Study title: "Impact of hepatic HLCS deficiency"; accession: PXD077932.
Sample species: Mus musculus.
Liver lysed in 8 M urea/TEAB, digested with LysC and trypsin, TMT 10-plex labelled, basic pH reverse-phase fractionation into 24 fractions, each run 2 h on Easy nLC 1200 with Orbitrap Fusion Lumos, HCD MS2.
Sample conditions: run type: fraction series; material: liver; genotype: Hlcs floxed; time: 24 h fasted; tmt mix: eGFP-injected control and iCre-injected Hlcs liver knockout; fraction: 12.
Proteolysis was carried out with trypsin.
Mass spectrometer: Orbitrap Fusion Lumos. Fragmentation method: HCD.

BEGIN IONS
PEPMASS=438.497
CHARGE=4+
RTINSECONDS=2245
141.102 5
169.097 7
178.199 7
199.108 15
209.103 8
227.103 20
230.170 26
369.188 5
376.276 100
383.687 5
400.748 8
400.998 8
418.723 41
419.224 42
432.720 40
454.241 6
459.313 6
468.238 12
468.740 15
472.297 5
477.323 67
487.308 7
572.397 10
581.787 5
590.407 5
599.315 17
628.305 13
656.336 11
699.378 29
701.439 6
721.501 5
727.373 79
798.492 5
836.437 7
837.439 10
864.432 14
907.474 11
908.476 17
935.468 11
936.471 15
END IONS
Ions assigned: 376.276 -> y1+ +K[+229.1629] | 477.323 -> y2+ +T | 590.407 -> y3+ +L | 599.315 -> b5+ | 656.336 -> b6+ +G | 727.373 -> b7+ +A | 864.432 -> b8+ +H | 432.720 -> b8++ | 935.468 -> b9+ +A | 468.238 -> b9++ | 459.313 -> y2-H2O+ | 572.397 -> y3-H2O+ | 701.439 -> y4-H2O+ | 798.492 -> y5-H2O+ | 699.378 -> a7+ | 836.437 -> a8+ | 907.474 -> a9+ | 141.102 -> int(AP-CO) | 169.097 -> int(AP) | 199.108 -> int(PE-CO) | 209.103 -> int(AH) | 227.103 -> int(PE) | 230.170 -> whole tag
Likeliest peptide: VDRLDGAHAPELTK[+229.1629] (very strong)
Mods: a TMT 6/10/11-plex tag on K14
Bonds covered: 8 of 13
Protein match: Glutaredoxin-3 (Glrx3, Q9CQM9)
Location: 99-112